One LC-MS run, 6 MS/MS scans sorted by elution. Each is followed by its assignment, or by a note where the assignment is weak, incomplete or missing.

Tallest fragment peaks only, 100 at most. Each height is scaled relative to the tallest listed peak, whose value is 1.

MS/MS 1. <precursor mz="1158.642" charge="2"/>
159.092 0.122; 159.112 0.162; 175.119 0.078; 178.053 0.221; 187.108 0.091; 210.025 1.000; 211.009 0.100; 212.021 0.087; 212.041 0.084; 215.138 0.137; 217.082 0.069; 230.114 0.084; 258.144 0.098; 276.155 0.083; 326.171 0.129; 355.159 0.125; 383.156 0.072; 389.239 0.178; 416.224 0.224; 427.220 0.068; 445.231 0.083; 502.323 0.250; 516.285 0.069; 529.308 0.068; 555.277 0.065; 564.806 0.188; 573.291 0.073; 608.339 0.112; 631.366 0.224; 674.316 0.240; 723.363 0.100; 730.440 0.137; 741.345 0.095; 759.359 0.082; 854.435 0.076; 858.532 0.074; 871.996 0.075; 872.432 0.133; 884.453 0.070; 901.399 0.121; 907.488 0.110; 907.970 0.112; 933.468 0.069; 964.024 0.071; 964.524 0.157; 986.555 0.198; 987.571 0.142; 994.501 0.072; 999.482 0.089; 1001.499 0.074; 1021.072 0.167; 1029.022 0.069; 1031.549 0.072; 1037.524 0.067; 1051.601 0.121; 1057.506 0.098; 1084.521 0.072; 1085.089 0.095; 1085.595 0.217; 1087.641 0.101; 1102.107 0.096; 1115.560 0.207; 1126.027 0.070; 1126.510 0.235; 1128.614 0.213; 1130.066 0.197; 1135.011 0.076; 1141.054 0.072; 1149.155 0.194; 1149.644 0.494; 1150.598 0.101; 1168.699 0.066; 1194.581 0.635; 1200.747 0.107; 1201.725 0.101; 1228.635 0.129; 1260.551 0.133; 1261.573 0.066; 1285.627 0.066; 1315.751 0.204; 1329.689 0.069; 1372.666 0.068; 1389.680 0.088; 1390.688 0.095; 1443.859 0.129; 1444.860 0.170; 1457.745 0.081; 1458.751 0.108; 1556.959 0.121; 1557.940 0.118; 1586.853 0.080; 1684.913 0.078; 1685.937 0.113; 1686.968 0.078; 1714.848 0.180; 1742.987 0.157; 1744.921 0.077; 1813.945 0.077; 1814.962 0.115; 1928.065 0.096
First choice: LTETQGELKDLTQKVELLEK isolated at M+1
Estimated probability: 0.99
Backbone bonds with an ion: 18 of 19
Fragment ions: parent-NH3++ (1149.644) | y4+ (502.323) | y5+ (631.366) | b19++ iso1 (1085.595) | b10+ (1115.560) | y11+ (1315.751) | y17++ (986.555) | parent-H2O++ (1149.155) | y3+ (389.239) | y12+ iso1 (1444.860) | b17++ iso1 (964.524) | y15+ (1742.987) | y6+ (730.440) | b2+ (215.138) | b8+ (872.432) | b3-H2O+ (326.171) | y12+ (1443.859) | b11+ (1228.635) | b16+ iso1 (1814.962) | y14+ (1685.937) | b16++ (907.488) | b13+ iso1 (1458.751) | y9+ (1087.641) | y2-H2O+ (258.144) | b19++ (1085.089) | b7-H2O+ (741.345) | y2+ (276.155) | b4+ (445.231) | b7+ (759.359) | b13+ (1457.745) | b15+ (1684.913) | b16+ (1813.945) | b8-H2O+ (854.435) | y15++ (871.996) | y7+ (858.532) | b5+ (573.291) | b17++ (964.024) | b12+ (1329.689) | b4-H2O+ (427.220) | b5-H2O+ (555.277)

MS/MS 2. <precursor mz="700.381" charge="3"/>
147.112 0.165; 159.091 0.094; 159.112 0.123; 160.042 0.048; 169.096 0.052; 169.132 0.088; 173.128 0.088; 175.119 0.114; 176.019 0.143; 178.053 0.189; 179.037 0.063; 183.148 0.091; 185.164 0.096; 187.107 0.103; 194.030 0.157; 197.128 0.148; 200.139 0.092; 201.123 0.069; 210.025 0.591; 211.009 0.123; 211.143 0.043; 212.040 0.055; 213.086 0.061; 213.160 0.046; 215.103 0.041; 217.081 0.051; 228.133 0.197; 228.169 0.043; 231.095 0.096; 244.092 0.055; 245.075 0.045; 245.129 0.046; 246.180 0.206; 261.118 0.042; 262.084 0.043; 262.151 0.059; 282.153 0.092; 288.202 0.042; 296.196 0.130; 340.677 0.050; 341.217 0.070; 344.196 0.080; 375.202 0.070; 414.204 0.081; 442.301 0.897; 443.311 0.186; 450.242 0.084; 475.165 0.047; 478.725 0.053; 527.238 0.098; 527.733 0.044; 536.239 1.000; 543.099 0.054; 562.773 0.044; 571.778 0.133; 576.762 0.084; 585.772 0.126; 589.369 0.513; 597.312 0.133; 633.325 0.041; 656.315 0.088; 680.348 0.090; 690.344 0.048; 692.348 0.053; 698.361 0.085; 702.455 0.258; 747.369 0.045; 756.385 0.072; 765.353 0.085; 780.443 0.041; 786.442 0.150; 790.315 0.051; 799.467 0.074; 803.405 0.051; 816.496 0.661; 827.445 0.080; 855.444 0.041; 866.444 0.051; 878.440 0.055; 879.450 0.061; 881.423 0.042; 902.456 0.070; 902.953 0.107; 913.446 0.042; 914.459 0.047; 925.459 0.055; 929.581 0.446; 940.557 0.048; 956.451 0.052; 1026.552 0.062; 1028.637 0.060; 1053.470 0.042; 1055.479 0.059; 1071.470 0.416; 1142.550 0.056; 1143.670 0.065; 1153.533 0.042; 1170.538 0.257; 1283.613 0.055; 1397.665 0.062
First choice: H[+15.9949]KPAFTEEDVLNIFPVVK
Estimated probability: 0.70
Fragment ions: b9++ (536.239) | y4+ (442.301) | y7+ (816.496) | y5+ (589.369) | y8+ (929.581) | b9+ (1071.470) | y6+ (702.455) | b10+ (1170.538) | y2+ (246.180) | int(LN) (228.133) | y1+ (147.112) | int(PV) (197.128) | b5+ (597.312) | int(PVV) (296.196) | b10++ (585.772) | int(DV-CO) (187.107) | b9-H2O++ (527.238) | int(VL-CO) (185.164) | int(TE) (231.095) | b2+ (282.153) | int(LN-CO) (200.139) | b6-H2O+ (680.348) | y3++ (173.128) | int(PV-CO) (169.132) | b6+ (698.361) | b4+ (450.242) | b10-H2O++ (576.762) | b7++ (414.204) | int(FPV) (344.196) | y7-NH3+ (799.467) | int(LNI) (341.217) | int(NIF) (375.202) | y10+ (1143.670) | b12+ (1397.665) | int(TE-H2O) (213.086) | y9+ (1028.637) | a10+ (1142.550) | b11+ (1283.613) | b8++ (478.725) | b8+ (956.451) | int(PA) (169.096) | int(ED-CO) (217.081) | b6-H2O++ (340.677) | int(TEED) (475.165) | int(VL) (213.160) | int(FP) (245.129) | int(ED) (245.075) | b13-NH3++ (747.369) | y2-H2O+ (228.169) | int(DV) (215.103)

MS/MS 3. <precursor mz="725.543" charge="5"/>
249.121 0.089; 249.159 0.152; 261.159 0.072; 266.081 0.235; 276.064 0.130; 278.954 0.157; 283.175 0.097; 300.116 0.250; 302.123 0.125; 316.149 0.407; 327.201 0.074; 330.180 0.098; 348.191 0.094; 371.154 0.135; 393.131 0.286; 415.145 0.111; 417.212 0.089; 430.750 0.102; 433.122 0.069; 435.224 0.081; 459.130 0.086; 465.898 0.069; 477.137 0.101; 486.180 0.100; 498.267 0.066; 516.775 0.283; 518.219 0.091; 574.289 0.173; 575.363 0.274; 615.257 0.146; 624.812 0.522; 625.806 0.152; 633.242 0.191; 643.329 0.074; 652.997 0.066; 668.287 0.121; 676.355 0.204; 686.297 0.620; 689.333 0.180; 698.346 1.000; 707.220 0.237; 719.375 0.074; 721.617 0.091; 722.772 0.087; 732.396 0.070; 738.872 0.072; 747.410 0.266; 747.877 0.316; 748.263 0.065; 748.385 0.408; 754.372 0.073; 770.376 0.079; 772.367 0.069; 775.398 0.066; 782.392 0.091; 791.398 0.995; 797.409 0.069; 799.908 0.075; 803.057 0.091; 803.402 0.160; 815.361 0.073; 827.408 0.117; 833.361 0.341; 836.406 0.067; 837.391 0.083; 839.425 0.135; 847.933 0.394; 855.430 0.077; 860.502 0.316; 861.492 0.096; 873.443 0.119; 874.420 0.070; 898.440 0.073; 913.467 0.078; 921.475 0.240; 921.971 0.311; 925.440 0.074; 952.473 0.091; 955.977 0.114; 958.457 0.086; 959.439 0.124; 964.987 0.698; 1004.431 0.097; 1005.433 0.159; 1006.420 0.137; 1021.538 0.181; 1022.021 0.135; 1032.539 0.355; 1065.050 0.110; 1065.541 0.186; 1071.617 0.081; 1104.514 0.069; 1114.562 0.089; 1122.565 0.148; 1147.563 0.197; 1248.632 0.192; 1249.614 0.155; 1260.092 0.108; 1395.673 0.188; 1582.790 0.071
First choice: SLDPSDAFNGVDC[+57.0215]N[+0.9840]SLSFLSVFTDGDLGDSGKRK isolated at M+2
Estimated probability: 0.75
Other possibilities: SLDPSDAFNGVDC[+57.0215]NSLSFLSVFTDGDLGDSGKRK isolated at M+3 (0.10)
Fragment ions under the best match: y13++ (698.346) | y15++ (791.398) | y18++ (964.987) | b7+ (686.297) | y12++ (624.812) | y14++ iso1 (748.385) | b3+ (316.149) | y16++ (847.933) | y10+ (1032.539) | b8+ (833.361) | y14++ (747.877) | y8+ (860.502) | y17++ iso1 (921.971) | y10++ (516.775) | y5+ (575.363) | y7+ (747.410) | int(DPS) (300.116) | y17++ (921.475) | y11+ (1147.563) | y12+ (1248.632) | y13+ (1395.673) | y19++ (1021.538) | y13-H2O++ (689.333) | y11++ (574.289) | b10+ iso1 (1005.433) | y21++ (1122.565) | b6+ (615.257) | y16-NH3++ (839.425) | int(PSDA) (371.154) | int(DC[+57.0215]) (276.064) | b7-H2O+ (668.287) | y18-H2O++ (955.977) | int(DPSD) (415.145) | y20++ (1065.050) | y23++ (1260.092) | y8++ (430.750) | int(LSF-H2O) (330.180) | b10+ (1004.431) | int(LSF) (348.191) | y15-H2O++ (782.392) | int(FT) (249.121) | int(SLSF) (435.224) | b8-H2O+ (815.361) | y14-H2O++ (738.872) | int(FL) (261.159) | y13+++ (465.898)

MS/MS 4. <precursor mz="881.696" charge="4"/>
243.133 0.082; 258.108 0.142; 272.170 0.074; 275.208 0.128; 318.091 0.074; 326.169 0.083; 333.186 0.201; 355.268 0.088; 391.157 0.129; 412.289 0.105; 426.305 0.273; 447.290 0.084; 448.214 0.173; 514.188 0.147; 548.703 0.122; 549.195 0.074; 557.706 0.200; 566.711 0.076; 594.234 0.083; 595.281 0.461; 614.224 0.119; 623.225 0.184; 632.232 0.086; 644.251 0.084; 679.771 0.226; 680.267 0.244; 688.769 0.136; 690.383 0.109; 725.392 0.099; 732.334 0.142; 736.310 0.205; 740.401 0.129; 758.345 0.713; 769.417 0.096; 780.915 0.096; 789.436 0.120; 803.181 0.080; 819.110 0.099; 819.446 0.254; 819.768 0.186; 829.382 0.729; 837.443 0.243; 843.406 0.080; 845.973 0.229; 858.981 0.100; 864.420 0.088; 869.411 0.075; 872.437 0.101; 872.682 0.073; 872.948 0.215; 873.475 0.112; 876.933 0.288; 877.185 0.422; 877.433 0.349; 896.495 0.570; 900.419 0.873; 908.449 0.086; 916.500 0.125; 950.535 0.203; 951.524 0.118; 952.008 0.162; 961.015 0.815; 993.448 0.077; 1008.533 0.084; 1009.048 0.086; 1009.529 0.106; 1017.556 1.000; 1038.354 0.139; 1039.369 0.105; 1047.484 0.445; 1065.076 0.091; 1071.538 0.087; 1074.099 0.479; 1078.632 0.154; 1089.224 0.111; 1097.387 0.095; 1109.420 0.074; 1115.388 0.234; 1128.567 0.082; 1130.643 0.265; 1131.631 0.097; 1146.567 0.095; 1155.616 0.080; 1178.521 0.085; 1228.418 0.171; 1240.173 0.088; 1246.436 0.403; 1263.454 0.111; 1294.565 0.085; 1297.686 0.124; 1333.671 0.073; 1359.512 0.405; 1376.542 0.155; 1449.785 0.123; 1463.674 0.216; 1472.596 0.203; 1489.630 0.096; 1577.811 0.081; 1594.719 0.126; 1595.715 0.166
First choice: QESTTDHMDSMLLLETLQEELKLFNETAKK isolated at M+1
Estimated probability: 0.99
Backbone bonds with an ion: 16 of 29; Organism: Homo sapiens
Fragment ions: y17++ (1017.556) | y16++ (961.015) | y15++ (896.495) | y18++ (1074.099) | parent-NH3++++ (877.185) | b12-NH3+ (1359.512) | b11-NH3+ (1246.436) | parent-NH3++++ iso1 (877.433) | parent-H2O++++ (876.933) | y19++ (1130.643) | y7-H2O+ (819.446) | b12-NH3++ (680.267) | y7+ (837.443) | b10-NH3+ (1115.388) | y14++ (845.973) | b12-H2O++ (679.771) | b13-H2O++ (736.310) | y8+ (950.535) | b13-NH3+ (1472.596) | b10-H2O++ (557.706) | b11-H2O++ (623.225) | y16-H2O++ (952.008) | b12+ (1376.542) | y9+ (1078.632) | b9-H2O++ (514.188) | b2+ (258.108) | b12++ (688.769) | b7-H2O++ (391.157) | y2+ (275.208) | y12+ (1449.785) | y13++ (789.436) | b11+ (1263.454) | y28+++ (1089.224) | y6+ (690.383) | y12++ (725.392) | b13+ (1489.630) | y13-NH3++ (780.915) | y18-H2O++ (1065.076) | int(LKL) (355.268) | b11++ (632.232) | y17-NH3++ (1009.048) | b6-H2O+ (644.251) | y4+ (447.290) | int(LE) (243.133) | b10++ (566.711)

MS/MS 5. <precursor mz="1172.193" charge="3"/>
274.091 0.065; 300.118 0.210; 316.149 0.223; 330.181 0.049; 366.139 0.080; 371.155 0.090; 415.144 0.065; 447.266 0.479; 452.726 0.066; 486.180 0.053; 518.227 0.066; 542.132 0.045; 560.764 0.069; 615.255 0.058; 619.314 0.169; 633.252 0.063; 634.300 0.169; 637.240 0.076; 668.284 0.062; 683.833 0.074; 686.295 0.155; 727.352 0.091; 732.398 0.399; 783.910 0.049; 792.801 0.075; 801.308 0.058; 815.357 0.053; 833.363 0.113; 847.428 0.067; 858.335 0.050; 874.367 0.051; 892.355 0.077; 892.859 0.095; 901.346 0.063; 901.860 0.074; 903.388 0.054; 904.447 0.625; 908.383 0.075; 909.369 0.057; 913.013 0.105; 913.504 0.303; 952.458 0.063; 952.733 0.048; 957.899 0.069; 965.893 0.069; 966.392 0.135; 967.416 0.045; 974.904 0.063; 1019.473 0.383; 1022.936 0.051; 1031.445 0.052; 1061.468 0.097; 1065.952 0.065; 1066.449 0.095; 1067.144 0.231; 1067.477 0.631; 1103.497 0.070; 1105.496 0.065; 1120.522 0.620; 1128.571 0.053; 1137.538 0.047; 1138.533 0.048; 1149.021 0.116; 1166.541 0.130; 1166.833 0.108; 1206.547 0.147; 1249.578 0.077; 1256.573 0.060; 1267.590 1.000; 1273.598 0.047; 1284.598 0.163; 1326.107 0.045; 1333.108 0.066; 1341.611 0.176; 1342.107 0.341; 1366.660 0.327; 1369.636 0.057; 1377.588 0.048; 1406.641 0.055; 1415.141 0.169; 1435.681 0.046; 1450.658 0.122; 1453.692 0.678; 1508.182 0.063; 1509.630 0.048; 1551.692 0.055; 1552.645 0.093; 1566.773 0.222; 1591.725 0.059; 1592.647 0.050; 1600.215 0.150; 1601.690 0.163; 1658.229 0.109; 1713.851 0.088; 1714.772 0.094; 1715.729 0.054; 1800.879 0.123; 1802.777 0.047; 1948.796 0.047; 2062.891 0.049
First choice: SLDPSDAFNGVDC[+57.0215]NSLSFLSVFTDGDLGDSGKR and a sodium ion in place of a proton (+21.982 Da), position not fixed by the fragments
Estimated probability: 0.90
Fragment ions: y12+ (1267.590) | y14+ (1453.692) | y30+++ iso1 (1067.477) | y9+ (904.447) | y11+ (1120.522) | y4+ (447.266) | y7+ (732.398) | y10+ (1019.473) | y25++ iso1 (1342.107) | y13+ (1366.660) | y30+++ (1067.144) | b3+ (316.149) | y15+ (1566.773) | int(DPS) (300.118) | y25++ (1341.611) | y26++ (1415.141) | y12++ (634.300) | y6+ (619.314) | y24++ (1284.598) | b7+ (686.295) | y30++ (1600.215) | y22++ (1206.547) | y17+ (1800.879) | y27++ (1450.658) | b8+ (833.363) | y14++ (727.352) | int(PSDA) (371.155) | y16+ (1713.851) | y12-H2O+ (1249.578) | y13++ (683.833) | b11+ (1103.497) | y11++ (560.764) | y8+ (847.428) | y25-NH3++ (1333.108) | int(PSDAF) (518.227) | y9++ (452.726) | int(DPSD) (415.144) | y28++ (1508.182) | b7-H2O+ (668.284) | b6+ (615.255) | y29++ (1551.692) | y26-NH3++ (1406.641) | b8-H2O+ (815.357) | b18+ (1948.796) | y14-H2O+ (1435.681)

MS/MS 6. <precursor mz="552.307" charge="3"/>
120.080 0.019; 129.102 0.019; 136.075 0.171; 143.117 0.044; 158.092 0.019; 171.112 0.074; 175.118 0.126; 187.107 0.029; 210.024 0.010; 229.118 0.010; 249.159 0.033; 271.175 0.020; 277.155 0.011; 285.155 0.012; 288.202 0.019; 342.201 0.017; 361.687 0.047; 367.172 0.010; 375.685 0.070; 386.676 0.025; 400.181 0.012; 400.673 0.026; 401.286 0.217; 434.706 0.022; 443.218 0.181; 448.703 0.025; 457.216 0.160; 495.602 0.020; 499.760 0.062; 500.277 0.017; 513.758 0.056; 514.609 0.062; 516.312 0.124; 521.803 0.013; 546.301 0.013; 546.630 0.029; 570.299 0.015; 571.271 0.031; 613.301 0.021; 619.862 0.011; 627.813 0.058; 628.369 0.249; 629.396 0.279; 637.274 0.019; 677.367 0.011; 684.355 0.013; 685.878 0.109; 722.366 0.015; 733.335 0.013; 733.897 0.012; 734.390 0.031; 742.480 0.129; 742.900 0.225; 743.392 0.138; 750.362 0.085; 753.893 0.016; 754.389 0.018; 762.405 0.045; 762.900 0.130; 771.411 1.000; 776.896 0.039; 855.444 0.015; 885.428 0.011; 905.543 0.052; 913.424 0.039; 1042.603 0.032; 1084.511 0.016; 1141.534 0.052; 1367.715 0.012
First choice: IGNDGRHYILDLLR
Estimated probability: 0.99
Backbone bonds with an ion: 12 of 13
Fragment ions: y13++ (771.411) | y5+ (629.396) | y10++ (628.369) | y12++ (742.900) | y3+ (401.286) | immonium Y (136.075) | b8++ (457.216) | y13-NH3++ (762.900) | y6+ (742.480) | y1+ (175.118) | y4+ (516.312) | y11++ (685.878) | b7+ (750.362) | b2+ (171.112) | b7++ (375.685) | y13+++ (514.609) | b11++ (627.813) | b9++ (513.758) | y7+ (905.543) | y13-H2O++ (762.405) | a2+ (143.117) | b8+ (913.424) | int(YI-CO) (249.159) | y8+ (1042.603) | y12-NH3++ (734.390) | parent-NH3+++ (546.630) | b8-NH3++ (448.703) | b6+ (613.301) | y12+++ (495.602) | y2-NH3+ (271.175) | y2+ (288.202) | y1-NH3+ (158.092) | int(ILD) (342.201) | a7+ (722.366) | b10++ (570.299) | b7-NH3+ (733.335) | y8++ (521.803) | parent-H2O+++ (546.301) | b12++ (684.355) | b3+ (285.155) | y12-H2O++ (733.897) | b4+ (400.181) | a8+ (885.428) | int(YI) (277.155) | y11-NH3++ (677.367) | b7-NH3++ (367.172) | int(LD) (229.118)

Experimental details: The study's record names Homo sapiens and Mus musculus. The protein sample was treated with trypsin for digestion. What were the spectra measured on? Q Exactive.